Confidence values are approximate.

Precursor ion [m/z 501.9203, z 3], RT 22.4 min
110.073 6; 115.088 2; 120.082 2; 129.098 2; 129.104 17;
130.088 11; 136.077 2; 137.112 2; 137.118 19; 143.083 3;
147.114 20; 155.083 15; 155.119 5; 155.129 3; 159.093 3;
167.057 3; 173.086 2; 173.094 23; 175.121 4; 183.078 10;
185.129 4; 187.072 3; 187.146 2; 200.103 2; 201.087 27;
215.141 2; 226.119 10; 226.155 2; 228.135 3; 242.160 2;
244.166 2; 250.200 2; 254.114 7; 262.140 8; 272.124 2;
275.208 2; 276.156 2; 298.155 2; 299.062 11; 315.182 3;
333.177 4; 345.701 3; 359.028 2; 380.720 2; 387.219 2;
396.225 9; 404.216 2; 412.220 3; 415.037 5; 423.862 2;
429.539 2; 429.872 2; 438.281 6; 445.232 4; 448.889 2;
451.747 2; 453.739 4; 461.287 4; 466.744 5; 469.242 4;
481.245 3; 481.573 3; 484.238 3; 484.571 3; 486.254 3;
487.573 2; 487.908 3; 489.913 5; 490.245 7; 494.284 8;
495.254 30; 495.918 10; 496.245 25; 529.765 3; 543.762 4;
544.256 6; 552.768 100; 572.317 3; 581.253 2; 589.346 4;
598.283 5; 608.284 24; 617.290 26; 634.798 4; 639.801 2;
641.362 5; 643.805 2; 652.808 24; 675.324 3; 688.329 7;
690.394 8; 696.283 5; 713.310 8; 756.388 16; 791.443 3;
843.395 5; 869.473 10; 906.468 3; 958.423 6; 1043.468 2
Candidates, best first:
1) (+26)-KAGEGEDTTQWKK (65%)
Precursor neutral mass: 1502.739 Da
Peak annotations: 129.10 y1-18; 130.09 y1-17; 147.11 y1; 155.12 b1; 159.09 imm. W; 226.12 b5-18^2; 226.16 b2; 275.21 y2; 345.70 y5^2; 387.22 y6-18^2; 396.23 y6^2; 412.22 b4; 453.74 y7^2; 461.29 y3; 469.24 b5; 495.92 parent-18^3; 496.25 parent-17^3; 572.32 y4-17; 581.25 b6-17; 589.35 y4; 598.28 b6; 639.80 y11^2; 675.32 y12^2; 690.39 y5; 696.28 b7-17; 713.31 b7; 791.44 y6; 906.47 y7; 1043.47 b10

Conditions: Biological source: Drosophila melanogaster. Proteins were digested with trypsin. The mass spectrometer used was Q Exactive Plus, with HCD as the fragmentation method.